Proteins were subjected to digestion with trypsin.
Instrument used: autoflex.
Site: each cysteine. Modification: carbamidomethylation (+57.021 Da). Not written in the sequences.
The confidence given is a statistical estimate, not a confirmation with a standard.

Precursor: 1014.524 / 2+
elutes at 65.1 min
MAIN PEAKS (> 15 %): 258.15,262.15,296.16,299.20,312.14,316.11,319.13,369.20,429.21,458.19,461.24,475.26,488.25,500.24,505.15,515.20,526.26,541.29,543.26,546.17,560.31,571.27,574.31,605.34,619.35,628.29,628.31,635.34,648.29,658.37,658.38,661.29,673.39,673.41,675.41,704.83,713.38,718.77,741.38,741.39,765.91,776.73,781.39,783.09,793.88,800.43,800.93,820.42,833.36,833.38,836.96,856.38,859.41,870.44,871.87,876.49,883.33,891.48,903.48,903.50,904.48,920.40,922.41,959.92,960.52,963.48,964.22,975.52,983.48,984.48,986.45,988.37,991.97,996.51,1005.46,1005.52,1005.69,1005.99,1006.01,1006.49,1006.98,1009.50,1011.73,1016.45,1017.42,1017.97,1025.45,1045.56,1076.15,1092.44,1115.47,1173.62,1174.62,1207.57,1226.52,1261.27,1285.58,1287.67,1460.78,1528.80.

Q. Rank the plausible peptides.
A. LN[Deamidated]EAAAGLNQAATELVQASR
Est. probability: 95%

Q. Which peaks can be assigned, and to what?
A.
y2	262.15
y4	461.24
b5	500.24
y5	560.31
b6	571.27
b7	628.29
y12-H2O++	635.34
y6	673.41
a8	713.38
b8	741.38
y16++	800.43
y8	903.48
y8 iso1	904.48
b10	983.48
parent-H2O++	1005.52
parent-NH3++	1006.01
y10	1045.56
y11	1173.62
y12	1287.67
y15	1528.80

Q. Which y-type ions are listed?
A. y2, y4, y5, y6, y8, y10, y11, y12, y15 and y16.

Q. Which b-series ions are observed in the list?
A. b5, b6, b7, b8 and b10.

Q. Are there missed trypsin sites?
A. No, none.

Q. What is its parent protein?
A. Talin-1 (TLN1, Q9Y490), residues 1242 to 1261.